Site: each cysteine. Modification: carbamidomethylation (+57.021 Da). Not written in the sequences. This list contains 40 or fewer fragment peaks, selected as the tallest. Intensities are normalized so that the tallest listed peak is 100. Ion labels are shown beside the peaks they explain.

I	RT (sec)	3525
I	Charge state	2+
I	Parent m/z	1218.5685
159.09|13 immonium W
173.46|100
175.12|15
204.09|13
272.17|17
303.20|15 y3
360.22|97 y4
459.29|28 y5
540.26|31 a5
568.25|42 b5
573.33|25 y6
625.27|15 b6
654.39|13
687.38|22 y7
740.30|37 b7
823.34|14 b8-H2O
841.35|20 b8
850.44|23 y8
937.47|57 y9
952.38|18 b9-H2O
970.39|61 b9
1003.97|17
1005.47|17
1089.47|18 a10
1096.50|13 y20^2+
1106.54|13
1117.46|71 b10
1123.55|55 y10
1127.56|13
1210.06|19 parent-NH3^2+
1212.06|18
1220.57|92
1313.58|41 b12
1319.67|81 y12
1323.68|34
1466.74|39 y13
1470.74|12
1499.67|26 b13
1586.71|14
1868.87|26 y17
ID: MLGEHGDTEFPVWSYNNVGGVK (prob. 0.99)
Mods: none; Molecular formula: C109H158N28O34S; Calculated mass: 2435.1216 Da; Error: +0.3 ppm; Backbone bonds with an ion: 15 of 21; Precursor neutral mass: 2435.122 Da; Cleavage: one end was not made by the enzyme

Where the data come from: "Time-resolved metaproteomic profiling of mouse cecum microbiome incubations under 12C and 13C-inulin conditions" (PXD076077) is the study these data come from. Proteolytic enzyme: trypsin. Fragmentation was carried out by HCD, with Orbitrap Fusion as the instrument.